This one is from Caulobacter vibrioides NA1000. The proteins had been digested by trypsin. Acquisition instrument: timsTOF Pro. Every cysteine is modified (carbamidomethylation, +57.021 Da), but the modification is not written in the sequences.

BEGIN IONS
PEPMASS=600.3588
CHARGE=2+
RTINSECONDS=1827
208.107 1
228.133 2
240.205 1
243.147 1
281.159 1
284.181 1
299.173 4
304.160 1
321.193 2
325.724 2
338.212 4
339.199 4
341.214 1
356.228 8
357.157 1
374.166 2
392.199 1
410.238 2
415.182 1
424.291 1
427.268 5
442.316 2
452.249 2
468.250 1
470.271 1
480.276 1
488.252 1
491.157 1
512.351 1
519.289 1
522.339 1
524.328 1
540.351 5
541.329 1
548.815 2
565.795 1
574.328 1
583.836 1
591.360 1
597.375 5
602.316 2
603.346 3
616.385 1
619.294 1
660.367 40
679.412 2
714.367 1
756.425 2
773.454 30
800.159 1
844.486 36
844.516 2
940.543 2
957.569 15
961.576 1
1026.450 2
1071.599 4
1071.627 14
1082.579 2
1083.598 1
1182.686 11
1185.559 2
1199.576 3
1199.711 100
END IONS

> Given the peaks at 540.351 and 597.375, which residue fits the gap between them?
Spacing 57.024 -> glycine (G), residue mass 57.021.

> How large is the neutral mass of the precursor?
Taking the proton mass 1.00728 off the m/z and then multiplying by 2 gives 1198.703 Da.

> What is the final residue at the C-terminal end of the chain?
R = arginine.

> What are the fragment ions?
228.133 internal-NL, 243.147 b2, 299.173 internal-NLA, 304.160 y2, 338.212 b3-H2O, 339.199 b3-NH3, 356.228 b3, 374.166 y3-NH3, 410.238 b4-NH3, 427.268 b4, 522.339 b5-H2O, 540.351 b5, 591.360 precursor-H2O^2, 597.375 b6, 603.346 y5, 660.367 y6, 679.412 b7-NH3, 756.425 y7-NH3, 773.454 y7, 844.486 y8, 940.543 y9-NH3, 957.569 y9, 1071.627 y10, 1199.711 precursor

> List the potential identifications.
* KNLAIGVLSER [99%]